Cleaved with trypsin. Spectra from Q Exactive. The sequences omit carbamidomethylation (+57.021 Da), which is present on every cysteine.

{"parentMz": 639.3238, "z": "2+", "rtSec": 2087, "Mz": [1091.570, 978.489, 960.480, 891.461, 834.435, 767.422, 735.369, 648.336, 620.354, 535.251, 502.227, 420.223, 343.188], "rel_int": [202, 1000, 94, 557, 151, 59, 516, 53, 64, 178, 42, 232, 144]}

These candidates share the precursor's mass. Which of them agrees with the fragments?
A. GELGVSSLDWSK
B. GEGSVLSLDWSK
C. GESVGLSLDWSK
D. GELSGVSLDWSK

Best fit: D
b and y ions that find a matching peak: 6 for A, 5 for B, 5 for C and 8 for D.

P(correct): 0.99
Peak labels: [(420.22, "y3"), (502.23, "int SLDW"), (535.25, "y4"), (648.34, "y5"), (735.37, "y6"), (834.44, "y7"), (891.46, "y8"), (960.48, "y9-H2O"), (978.49, "y9"), (1091.57, "y10")]